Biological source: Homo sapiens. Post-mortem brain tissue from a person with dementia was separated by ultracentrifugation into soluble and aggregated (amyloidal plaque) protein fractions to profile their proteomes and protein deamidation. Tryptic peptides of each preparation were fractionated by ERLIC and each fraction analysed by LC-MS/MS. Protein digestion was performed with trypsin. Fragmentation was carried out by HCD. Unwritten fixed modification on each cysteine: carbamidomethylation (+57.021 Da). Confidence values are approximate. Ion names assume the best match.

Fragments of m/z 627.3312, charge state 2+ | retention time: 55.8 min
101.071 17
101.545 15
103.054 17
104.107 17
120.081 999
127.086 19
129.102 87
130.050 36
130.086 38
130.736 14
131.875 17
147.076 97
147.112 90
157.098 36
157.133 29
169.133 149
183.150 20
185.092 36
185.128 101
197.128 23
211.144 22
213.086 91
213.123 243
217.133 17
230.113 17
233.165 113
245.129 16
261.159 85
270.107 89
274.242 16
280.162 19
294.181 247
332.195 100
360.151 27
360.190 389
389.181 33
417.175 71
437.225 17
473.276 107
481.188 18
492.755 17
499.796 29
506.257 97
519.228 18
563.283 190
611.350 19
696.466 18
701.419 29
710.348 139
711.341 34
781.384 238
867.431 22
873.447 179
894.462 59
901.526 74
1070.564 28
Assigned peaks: {"120.081": "imm F", "129.102": "y1-18", "130.086": "y1-17", "147.112": "y1", "185.092": "internal PD-28", "185.128": "a2", "213.086": "internal PD", "213.123": "b2", "233.165": "internal IF-28", "261.159": "internal IF", "270.107": "internal GPD", "294.181": "y2", "332.195": "a3", "360.190": "b3", "417.175": "internal FGPD", "473.276": "b4", "506.257": "y4", "563.283": "y5", "710.348": "y6", "781.384": "y7", "894.462": "y8"}
Likeliest peptide: (ac)-GIFLAFGPDFK
Certainty: very high, 99%
Intensity explained: 75%; Bonds covered: 8 of 10; Protein match: Glycerophosphocholine cholinephosphodiesterase ENPP6 (ENPP6, Q6UWR7); Organism: Homo sapiens; Precursor neutral mass: 1252.648 Da